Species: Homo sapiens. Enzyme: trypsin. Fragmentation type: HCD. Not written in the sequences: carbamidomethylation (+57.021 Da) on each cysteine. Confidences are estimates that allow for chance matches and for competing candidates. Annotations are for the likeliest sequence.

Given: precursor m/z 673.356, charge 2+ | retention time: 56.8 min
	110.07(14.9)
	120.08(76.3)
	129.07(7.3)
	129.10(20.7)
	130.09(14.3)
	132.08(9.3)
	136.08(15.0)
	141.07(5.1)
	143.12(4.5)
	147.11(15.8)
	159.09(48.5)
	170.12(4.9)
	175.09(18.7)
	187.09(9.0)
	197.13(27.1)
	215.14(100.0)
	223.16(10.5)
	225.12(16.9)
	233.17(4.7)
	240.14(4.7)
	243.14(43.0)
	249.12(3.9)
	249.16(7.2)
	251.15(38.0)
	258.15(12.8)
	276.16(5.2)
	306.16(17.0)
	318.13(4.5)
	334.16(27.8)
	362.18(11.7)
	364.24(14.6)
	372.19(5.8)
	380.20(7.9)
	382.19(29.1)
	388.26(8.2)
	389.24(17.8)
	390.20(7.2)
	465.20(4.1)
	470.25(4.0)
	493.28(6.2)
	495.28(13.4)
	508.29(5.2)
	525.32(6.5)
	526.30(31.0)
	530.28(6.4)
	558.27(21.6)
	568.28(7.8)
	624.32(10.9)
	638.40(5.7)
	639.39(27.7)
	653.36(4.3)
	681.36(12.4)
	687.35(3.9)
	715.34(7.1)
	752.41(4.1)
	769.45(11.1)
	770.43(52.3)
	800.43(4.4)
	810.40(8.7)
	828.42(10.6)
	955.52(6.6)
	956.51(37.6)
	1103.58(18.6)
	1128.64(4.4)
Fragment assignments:
y1 +K	147.11
y2 +Q(+0.98)	276.16
y3 +L	389.24
y4 +H	526.30
y5 +L	639.39
y6 +M	770.43
y7 +W	956.51
y8 +F	1103.58
b2 +EL	243.14
b3 +F	390.20
y1-H2O	129.10
y1-NH3	130.09
y2-H2O	258.15
y4-H2O	508.29
y7-NH3++	470.25
b2-H2O	225.12
b3-H2O	372.19
b4-H2O	558.27
a2	215.14
internal-LH-CO	223.16
internal-LH	251.15
internal-FW-CO	306.16
internal-WM	318.13
internal-FW	334.16
internal-LHL	364.24
internal-HLQ(+0.98)	380.20
internal-MLH	382.19
internal-FWM	465.20
internal-LHLQ(+0.98)	493.28
internal-MLHL	495.28
internal-WMLH	568.28
imm. H	110.07
imm. F	120.08
imm. W	159.09
Sequences that fit:
1. ELFWMLHLQ(+0.98)K, probability 0.99
Modifications: deamidation on Q9
Elemental formula: C65H96N14O15S
Calculated monoisotopic mass: 1344.6900 Da
Explained intensity: 76%
Bond coverage: 8 of 9
Order not shown by the fragments: E1-L2